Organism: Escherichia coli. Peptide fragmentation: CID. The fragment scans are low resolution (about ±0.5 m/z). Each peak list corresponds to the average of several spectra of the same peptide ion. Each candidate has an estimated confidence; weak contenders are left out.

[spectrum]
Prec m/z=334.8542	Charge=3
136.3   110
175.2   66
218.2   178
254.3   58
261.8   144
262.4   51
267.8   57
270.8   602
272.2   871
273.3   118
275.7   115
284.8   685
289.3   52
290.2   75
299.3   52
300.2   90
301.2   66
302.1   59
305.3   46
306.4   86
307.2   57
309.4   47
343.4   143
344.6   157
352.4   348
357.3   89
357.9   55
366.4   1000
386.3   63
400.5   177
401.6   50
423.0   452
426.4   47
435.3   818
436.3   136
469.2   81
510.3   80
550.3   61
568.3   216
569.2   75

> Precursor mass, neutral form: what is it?
Using (m/z − 1.00728) × 3, the mass is 1001.541 Da.

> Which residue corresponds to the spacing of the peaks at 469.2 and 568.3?
gap=99.1; residue=valine (V); residue mass=99.1

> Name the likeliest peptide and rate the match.
GTRPGVYPR [0.99]

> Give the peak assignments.
175.2,y1+
272.2,y2+
435.3,y3+
218.2,y3++
267.8,y4++
344.6,y6++
423.0,y7++
469.2,b5+
568.3,b6+
284.8,b6++
366.4,b7++
550.3,b6-H2O+
275.7,b6-H2O++
357.3,b7-H2O++
436.3,y3+ isotope
569.2,b6+ isotope

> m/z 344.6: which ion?
It is y6++ at m/z 344.6: the last 6 residues (PGVYPR), charge 2+.

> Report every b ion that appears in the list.
b5, b6 and b7.

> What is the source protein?
Uncharacterized protein YeaR (yeaR, P64488), residues 34 to 42.

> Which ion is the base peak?
It is b7++ at m/z 366.4: the first 7 residues (GTRPGVY), charge 2+.